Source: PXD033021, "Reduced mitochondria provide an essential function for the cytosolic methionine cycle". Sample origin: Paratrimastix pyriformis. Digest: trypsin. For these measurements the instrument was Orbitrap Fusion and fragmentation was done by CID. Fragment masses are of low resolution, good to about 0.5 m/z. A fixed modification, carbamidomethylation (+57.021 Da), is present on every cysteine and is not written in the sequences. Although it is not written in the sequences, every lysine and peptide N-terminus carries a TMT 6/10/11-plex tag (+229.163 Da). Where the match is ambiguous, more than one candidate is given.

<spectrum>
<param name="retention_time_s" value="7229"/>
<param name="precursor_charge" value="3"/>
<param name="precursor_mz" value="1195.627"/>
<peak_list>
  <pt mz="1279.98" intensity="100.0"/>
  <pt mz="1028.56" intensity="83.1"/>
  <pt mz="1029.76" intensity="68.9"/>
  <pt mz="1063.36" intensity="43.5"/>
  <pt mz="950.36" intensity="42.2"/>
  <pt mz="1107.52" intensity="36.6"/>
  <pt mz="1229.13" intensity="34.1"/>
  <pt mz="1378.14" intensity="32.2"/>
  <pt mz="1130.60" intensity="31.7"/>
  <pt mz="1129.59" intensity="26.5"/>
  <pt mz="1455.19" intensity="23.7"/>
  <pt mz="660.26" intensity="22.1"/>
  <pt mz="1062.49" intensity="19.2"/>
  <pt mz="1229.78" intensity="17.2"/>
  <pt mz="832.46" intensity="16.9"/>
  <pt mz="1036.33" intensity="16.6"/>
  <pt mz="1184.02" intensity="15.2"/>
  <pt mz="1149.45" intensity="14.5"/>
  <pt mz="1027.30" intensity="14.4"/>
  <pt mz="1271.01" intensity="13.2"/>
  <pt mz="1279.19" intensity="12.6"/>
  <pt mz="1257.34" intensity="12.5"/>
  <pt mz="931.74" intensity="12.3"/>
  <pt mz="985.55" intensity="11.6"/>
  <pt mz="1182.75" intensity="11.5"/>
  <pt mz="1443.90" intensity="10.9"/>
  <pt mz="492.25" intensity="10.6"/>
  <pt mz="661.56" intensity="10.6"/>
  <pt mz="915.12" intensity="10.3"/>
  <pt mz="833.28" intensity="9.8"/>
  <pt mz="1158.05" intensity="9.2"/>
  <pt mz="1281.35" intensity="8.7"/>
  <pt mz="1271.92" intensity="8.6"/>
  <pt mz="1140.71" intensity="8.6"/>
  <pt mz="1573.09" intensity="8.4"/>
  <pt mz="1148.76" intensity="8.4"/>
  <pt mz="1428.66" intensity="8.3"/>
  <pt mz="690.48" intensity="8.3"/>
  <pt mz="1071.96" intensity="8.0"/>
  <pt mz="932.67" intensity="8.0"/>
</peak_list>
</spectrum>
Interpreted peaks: y5 at 492.25 | y7 at 660.26 | y9 at 832.46 | y11 at 1028.56 | y12 at 1129.59 | b4 at 690.48 | b14^2 at 950.36 | b15^2 at 985.55 | b16^2 at 1036.33 | b18^2 at 1107.52 | b19^2 at 1158.05 | b21^2 at 1229.13 | b22^2 at 1279.19 | y13-H2O at 1182.75 | b16-H2O^2 at 1027.30 | b19-H2O^2 at 1148.76 | b6 or y10 at 931.74 | b17-H2O^2 or y23-H2O^2 at 1062.49 | y16 or b10 at 1443.90 | y9+i at 833.28
Best hit: ELAFLQQQQQQQQAATAATAATPVTAPAPAPAH (fairly confident, 90%)
Mods: only the fixed ones
Elemental formula: C154[13C]4H251N44[15N]O50
Intensity explained: 48%
Backbone bonds with an ion: 11 of 32
Protein match: ethanolamine-phosphate cytidylyltransferase (PAPYR_1898, A0ABQ8URJ4)
Position in protein: 382-414
Observed mass: 3583.859 Da
Stretches of unproven order: E1-F4, L5-A14, P23-V24, T25-A26, P27-A28, P29-H33